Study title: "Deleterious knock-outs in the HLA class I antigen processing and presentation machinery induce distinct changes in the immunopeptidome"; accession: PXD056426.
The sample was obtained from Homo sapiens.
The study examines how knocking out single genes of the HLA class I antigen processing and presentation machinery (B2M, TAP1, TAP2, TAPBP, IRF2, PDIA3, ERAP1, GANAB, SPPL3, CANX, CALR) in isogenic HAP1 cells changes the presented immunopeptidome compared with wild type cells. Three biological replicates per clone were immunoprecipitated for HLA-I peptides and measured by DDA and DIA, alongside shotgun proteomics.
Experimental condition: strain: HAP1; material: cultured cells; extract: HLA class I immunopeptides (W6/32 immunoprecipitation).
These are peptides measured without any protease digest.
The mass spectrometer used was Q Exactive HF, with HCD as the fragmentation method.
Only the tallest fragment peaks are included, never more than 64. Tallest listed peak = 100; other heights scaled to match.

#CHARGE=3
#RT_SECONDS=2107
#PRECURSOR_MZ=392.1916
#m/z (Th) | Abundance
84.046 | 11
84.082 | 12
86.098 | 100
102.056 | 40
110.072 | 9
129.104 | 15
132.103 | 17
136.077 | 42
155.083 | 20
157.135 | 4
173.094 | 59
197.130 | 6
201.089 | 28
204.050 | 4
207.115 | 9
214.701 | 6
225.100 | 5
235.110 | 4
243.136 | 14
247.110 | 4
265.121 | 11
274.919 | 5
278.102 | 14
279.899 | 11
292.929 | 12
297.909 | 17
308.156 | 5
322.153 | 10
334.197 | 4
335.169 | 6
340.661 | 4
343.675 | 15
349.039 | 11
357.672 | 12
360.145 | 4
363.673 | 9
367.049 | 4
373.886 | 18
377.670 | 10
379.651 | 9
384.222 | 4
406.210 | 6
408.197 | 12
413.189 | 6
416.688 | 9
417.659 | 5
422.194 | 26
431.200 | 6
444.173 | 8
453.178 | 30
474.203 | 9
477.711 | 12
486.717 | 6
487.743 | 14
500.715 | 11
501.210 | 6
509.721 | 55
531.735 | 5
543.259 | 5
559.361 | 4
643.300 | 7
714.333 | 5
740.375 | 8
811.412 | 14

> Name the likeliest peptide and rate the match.
- AEYADRHAEL 99%

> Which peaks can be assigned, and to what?
84.046	immonium E-18
86.098	immonium L/I
102.056	immonium E
110.072	immonium H
132.103	y1
136.077	immonium Y
173.094	a2
201.089	b2
243.136	y2-18
406.210	y7^2
413.189	b7-18^2
422.194	b7^2
487.743	y8^2
543.259	y9-18^2
740.375	y6
811.412	y7